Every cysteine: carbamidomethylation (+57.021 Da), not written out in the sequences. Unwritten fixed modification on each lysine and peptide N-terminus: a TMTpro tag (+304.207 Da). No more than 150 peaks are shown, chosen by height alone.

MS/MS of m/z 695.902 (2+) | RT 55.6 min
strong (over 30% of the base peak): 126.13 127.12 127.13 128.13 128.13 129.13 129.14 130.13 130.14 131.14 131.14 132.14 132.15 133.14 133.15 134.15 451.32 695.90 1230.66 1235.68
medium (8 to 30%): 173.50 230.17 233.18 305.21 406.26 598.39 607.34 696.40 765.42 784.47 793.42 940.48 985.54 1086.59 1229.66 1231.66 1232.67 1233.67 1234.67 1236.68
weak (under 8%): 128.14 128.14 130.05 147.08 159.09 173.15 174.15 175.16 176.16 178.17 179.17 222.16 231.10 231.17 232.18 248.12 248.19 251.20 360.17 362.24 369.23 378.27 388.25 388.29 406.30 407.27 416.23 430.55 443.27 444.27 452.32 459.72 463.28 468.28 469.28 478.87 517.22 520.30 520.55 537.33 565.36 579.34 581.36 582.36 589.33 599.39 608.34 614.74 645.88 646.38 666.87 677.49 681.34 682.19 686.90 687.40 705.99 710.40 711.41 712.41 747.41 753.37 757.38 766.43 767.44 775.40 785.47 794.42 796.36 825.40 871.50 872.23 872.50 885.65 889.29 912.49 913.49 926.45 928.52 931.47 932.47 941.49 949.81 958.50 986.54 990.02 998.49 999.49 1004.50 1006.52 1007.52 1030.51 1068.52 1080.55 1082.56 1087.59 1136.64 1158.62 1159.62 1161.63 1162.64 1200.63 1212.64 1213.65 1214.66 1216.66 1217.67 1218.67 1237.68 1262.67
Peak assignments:
reporter ion: 126.13
reporter ion: 127.12
reporter ion: 127.13
reporter ion: 128.13
reporter ion: 128.13
reporter ion: 128.14
reporter ion: 128.14
reporter ion: 129.13
reporter ion: 129.14
reporter ion: 130.13
reporter ion: 130.14
reporter ion: 131.14
reporter ion: 131.14
reporter ion: 132.14
reporter ion: 132.15
reporter ion: 133.14
reporter ion: 133.15
reporter ion: 134.15
imm. W: 159.09
intact tag: 305.21
a1: 378.27
b1: 406.26
b1 iso1: 407.27
y1: 451.32
y1 iso1: 452.32
b2: 463.28
b3: 520.30
a4: 579.34
y2-NH3: 581.36
y2-NH3 iso1: 582.36
b4-H2O: 589.33
y2: 598.39
y2 iso1: 599.39
b4: 607.34
b4 iso1: 608.34
p-H2O++: 686.90
p++: 695.90
p++ iso1: 696.40
a5: 765.42
a5 iso1: 766.43
y3-NH3: 767.44
b5-H2O: 775.40
y3: 784.47
y3 iso1: 785.47
b5: 793.42
b5 iso1: 794.42
y4: 871.50
y4 iso1: 872.50
a6: 912.49
a6 iso1: 913.49
y5: 928.52
b6: 940.48
b6 iso1: 941.49
y6: 985.54
y6 iso1: 986.54
First choice: TGGSWFK, 0.99
Calculated mass: 1389.7902 Da
Organism: Rattus norvegicus

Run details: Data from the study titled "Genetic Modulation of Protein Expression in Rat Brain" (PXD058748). Origin (species): Rattus norvegicus. Sample conditions: material: whole brain. Proteins were cut into peptides with trypsin. These are HCD spectra acquired on Orbitrap Fusion.